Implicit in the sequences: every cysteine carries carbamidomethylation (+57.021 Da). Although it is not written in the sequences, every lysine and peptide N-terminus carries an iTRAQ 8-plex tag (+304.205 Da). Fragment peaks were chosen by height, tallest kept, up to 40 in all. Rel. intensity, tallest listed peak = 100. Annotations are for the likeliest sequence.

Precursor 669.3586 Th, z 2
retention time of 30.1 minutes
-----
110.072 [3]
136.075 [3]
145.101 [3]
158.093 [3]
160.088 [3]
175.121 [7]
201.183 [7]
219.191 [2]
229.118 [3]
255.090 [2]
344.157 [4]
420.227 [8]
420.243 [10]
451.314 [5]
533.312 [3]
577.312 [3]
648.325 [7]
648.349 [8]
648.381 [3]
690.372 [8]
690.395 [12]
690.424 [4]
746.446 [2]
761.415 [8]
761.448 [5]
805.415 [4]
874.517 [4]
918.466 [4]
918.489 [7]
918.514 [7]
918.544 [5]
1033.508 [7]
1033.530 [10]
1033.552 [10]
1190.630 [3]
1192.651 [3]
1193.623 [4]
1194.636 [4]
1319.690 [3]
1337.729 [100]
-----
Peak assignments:
  690.395 y6
  420.243 b1
  648.349 b3
  918.514 y8
  175.121 y1
  761.448 b4
  805.415 y7
  874.517 b5
  577.312 y5
  158.093 y1-NH3
Best match: DLDLISAMR (99%)
Chemical formula: C50[13C]7H100N15[15N]O18S | Error: -22.5 ppm | Share of listed intensity explained: 21% | Bond coverage: 6 of 8 | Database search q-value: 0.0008 | Residues the ladder does not order: S6-M8

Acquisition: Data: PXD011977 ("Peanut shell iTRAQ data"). The sample material stems from Arachis hypogaea. Conditions of this sample: run type: fraction series; material: shell; extract: high-pH reversed-phase peptide fraction; itraq channels: mixed treatment conditions. The proteins underwent trypsin digestion. Mass spectrometer used: TripleTOF 5600.